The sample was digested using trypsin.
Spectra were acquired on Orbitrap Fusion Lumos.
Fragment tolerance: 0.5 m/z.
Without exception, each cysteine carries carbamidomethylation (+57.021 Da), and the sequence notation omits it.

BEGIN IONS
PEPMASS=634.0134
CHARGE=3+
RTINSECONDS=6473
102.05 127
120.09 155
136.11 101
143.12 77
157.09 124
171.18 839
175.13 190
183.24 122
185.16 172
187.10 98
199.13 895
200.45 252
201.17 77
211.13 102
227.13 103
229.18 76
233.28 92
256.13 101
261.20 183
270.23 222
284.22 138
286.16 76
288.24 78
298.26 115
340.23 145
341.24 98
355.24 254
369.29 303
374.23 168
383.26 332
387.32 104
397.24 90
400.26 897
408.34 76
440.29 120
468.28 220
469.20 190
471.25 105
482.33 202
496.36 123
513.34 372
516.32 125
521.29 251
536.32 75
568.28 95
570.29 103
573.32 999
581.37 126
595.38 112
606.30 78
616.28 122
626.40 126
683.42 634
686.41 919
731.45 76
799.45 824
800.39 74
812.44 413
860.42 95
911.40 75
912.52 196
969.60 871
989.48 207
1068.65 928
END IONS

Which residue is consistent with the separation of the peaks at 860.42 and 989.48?
Gap 129.06: glutamate (E), residue mass 129.04.

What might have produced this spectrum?
LFLM(+15.99)PLEEVEGILPGAR 99%

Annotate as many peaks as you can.
400.26 is y4, 799.45 is b14^2, 683.42 is y7, 812.44 is y8, 513.34 is y5, 383.26 is y4-NH3, 521.29 is b4, 989.48 is b8, 175.13 is y1, 261.20 is b2, 374.23 is b3, 120.09 is immonium F, 626.40 is y6, 157.09 is y1-H2O, 860.42 is b7, 286.16 is y3-NH3, 731.45 is b6, 229.18 is y2-NH3, 911.40 is y9